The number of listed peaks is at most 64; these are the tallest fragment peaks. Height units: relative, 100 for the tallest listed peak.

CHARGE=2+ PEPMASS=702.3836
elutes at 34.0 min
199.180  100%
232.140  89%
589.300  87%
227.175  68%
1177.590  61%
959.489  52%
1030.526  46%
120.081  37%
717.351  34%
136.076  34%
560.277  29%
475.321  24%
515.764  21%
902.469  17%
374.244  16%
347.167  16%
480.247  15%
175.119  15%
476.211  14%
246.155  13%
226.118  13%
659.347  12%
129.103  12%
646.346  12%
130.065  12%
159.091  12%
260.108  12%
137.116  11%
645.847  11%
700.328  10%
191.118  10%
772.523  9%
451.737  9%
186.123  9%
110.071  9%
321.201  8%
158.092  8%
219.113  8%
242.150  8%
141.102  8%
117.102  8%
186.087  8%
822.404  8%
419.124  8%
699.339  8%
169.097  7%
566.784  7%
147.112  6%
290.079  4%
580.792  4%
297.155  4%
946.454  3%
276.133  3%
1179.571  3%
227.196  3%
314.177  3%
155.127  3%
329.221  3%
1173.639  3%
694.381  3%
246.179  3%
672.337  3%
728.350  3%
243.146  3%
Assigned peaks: 120.081 imm. F, 158.092 y1-NH3, 175.119 y1, 191.118 int(FA-CO), 199.180 a2, 219.113 int(FA), 227.175 b2, 232.140 y2, 242.150 int(QL), 243.146 int(GK(+57.02)), 276.133 int(FAG), 347.167 y3, 374.244 b3, 451.737 y7++, 476.211 y4, 480.247 y8++, 515.764 y9++, 580.792 y10-NH3++, 589.300 y5, 645.847 y11++, 646.346 y11++ M+1, 699.339 y6-H2O, 700.328 y6-NH3, 717.351 y6, 902.469 y7, 959.489 y8, 1030.526 y9, 1177.590 y10
Peptide matches:
* LIFAGK(+57.02)QLEDGR (probable, 90%)
Chemical formula: C62H102N18O19 | Precursor mass error: -3.0 ppm | Matched intensity: 71% | Precursor neutral mass: 1402.753 Da | Order taken from the database: none

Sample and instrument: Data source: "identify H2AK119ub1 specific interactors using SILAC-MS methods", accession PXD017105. organism=Homo sapiens. Sample details: strain: HEK293T; material: nuclear extract pull-down; extract: mononucleosome pull-down, in-gel digest; bait: H2AK119ub1 mononucleosome and unmodified H2A mononucleosome mixed. Proteins were cut into peptides with trypsin. Instrument: Q Exactive (fragmentation by HCD).